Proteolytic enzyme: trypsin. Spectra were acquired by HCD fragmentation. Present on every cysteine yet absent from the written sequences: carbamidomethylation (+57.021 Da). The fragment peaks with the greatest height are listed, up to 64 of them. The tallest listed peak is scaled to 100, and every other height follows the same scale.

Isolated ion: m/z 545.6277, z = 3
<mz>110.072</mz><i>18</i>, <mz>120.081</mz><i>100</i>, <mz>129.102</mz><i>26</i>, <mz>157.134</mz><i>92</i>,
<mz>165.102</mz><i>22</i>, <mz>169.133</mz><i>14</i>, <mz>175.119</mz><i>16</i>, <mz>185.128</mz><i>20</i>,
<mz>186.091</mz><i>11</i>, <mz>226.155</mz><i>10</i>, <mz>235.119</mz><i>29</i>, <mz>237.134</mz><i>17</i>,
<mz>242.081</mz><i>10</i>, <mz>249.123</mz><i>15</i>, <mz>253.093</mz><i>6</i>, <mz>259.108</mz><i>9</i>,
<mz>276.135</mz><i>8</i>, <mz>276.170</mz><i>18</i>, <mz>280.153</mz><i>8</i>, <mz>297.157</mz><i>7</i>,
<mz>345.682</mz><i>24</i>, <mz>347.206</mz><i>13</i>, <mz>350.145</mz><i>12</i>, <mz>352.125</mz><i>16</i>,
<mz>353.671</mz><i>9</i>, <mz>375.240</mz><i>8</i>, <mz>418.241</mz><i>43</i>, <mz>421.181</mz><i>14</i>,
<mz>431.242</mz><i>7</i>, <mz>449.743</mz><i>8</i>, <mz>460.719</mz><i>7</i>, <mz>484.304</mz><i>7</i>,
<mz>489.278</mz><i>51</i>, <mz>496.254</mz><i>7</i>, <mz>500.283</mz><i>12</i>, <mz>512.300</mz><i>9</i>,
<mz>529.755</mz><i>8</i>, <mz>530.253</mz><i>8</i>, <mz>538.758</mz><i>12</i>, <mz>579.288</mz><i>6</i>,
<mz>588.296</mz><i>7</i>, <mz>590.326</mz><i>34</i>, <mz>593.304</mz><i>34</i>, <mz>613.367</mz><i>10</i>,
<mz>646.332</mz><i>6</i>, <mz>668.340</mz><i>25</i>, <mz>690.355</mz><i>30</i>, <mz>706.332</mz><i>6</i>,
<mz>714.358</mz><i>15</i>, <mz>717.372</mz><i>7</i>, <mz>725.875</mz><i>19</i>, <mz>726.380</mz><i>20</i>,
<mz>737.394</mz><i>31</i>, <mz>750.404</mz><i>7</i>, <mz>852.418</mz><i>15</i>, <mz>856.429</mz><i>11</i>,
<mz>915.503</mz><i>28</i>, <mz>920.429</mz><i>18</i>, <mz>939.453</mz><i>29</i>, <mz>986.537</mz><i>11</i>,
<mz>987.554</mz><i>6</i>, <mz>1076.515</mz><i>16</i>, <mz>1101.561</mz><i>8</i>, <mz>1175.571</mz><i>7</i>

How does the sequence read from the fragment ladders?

A precursor at m/z 545.6277 with charge 3+ means a neutral mass of 1633.861 Da.

The y ions, taken from the C-terminus, build up from water plus a proton (19.018):
y1 175.119: +156.101 = R
y2 276.170: +101.051 = T
y3 347.206: +71.036 = A
y4 418.241: +71.035 = A
y5 489.278: +71.037 = A
y6 590.326: +101.048 = T
y7 737.394: +147.068 = F
y8 852.418: +115.024 = D
y9 939.453: +87.035 = S
y10 1076.515: +137.062 = H
y11 1175.571: +99.056 = V
Step from the last y ion to MH+: 459.30 = a gap (residues unknown)

That gives <gap 459.30>VHSDFTAAATR; these steps do not settle the rest.

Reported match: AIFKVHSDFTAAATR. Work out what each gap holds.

459.30 Da is AIFK, whose residues add up to 459.285.
Whole peptide: calculated 1633.858 Da, measured 1633.861.

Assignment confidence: 99%
Fragment annotation:
m/z 120.081: immonium F
m/z 157.134: a2
m/z 489.278: y5
m/z 418.241: y4
m/z 590.326: y6
m/z 737.394: y7
m/z 939.453: y9
m/z 165.102: y3-18^2
m/z 185.128: b2
m/z 726.380: y13^2 isotope
m/z 725.875: y13^2
m/z 110.072: immonium H
m/z 276.170: y2
m/z 237.134: internal VH
m/z 175.119: y1
m/z 1076.515: y10
m/z 852.418: y8
m/z 249.123: internal FT
m/z 347.206: y3
m/z 538.758: y10^2
m/z 512.300: internal FKVH
m/z 375.240: internal FKV
m/z 530.253: y10-18^2 isotope
m/z 529.755: y10-18^2
m/z 449.743: b8^2
m/z 1175.571: y11
m/z 588.296: y11^2
m/z 579.288: y11-18^2
Looks chimeric with: FQPPHVQM[Oxidation]VDPVPHDAPKPPGYTR/5 at m/z 546.08, with b2 276.135, y4 496.254, y5 593.304, y6 690.355, y8 915.503, y9 986.537